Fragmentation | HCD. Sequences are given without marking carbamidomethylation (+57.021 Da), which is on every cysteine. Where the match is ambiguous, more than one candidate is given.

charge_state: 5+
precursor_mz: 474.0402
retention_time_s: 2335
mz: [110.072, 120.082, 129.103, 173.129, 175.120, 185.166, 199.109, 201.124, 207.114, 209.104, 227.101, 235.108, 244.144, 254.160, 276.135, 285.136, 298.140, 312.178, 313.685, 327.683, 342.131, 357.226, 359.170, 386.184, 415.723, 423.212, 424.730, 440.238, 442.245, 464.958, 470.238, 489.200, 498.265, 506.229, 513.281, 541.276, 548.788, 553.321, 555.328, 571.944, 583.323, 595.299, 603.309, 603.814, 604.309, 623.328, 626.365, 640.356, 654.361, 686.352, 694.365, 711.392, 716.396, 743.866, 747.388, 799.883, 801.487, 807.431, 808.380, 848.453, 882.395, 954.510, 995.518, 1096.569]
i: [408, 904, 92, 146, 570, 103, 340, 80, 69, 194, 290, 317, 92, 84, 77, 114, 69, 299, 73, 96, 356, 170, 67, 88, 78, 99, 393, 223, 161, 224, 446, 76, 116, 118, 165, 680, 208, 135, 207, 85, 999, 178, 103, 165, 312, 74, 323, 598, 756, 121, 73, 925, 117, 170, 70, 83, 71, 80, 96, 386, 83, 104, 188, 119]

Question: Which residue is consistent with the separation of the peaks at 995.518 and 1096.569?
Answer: The step is 101.051; threonine (T) has residue mass 101.048 and matches it.

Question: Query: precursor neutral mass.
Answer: 2365.165 Da, the result of (m/z minus 1.00728) times 5.

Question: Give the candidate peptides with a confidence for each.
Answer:
#1 LSRPEAPEDFQTFHASLQHR - 0.99

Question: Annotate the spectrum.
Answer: 110.072 [immonium H], 120.082 [immonium F], 173.129 [a2], 175.120 [y1], 201.124 [b2], 209.104 [int. HA], 244.144 [int. SR], 254.160 [int. RP], 276.135 [int. FQ], 285.136 [int. FH], 298.140 [int. PEA], 312.178 [y2], 327.683 [b6^2], 342.131 [int. PED], 357.226 [b3], 386.184 [int. TFH], 415.723 [y7-H2O^2], 423.212 [y3-NH3], 424.730 [y7^2], 440.238 [y3], 470.238 [int. SRPE], 489.200 [int. PEDF], 498.265 [y8^2], 548.788 [y9^2], 553.321 [y4], 555.328 [a5], 583.323 [b5], 603.814 [y10-H2O^2], 604.309 [y10-NH3^2], 623.328 [y5-NH3], 626.365 [a6], 640.356 [y5], 654.361 [b6], 686.352 [y11^2], 694.365 [y6-NH3], 711.392 [y6], 743.866 [y12^2], 808.380 [y13^2], 848.453 [y7], 995.518 [y8], 1096.569 [y9]